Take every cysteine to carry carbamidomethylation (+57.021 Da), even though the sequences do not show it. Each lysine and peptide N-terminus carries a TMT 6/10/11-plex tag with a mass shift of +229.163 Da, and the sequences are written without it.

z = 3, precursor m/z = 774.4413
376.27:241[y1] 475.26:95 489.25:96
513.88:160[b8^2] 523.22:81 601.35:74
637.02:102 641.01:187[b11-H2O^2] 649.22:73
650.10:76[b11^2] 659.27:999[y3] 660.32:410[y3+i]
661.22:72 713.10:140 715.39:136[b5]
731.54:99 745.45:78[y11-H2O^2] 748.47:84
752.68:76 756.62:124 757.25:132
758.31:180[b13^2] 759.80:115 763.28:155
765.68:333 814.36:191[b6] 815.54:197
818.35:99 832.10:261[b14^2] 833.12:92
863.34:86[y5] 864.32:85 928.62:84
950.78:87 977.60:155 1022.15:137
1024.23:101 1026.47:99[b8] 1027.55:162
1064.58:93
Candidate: GLTTLVLVNSACGFPWK
Confidence in the match: 90%
Other candidates: n/a
Modifications: only the fixed ones
Precursor mass error: +0.1 ppm
Matched intensity: 50%
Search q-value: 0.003
Protein match: Constitutive coactivator of peroxisome proliferator-activated receptor gamma (FAM120B, Q96EK7)
Location: 779-795
Residues the ladder does not order: G1-L5, L7-V8, N9-A11, P15-W16

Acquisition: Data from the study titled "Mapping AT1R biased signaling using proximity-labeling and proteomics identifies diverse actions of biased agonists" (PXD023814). The sample is from Homo sapiens. Experimental condition: material: cells (streptavidin-enriched proximity-labeled proteins); genotype: doxycycline-inducible AT1R-APEX overexpression; extract: biotin-streptavidin enrichment; method: TMT multiplexed labeling, Orbitrap. The protease here was trypsin. Fragmentation was carried out by CID. Fragment m/z values are accurate only to about 0.5.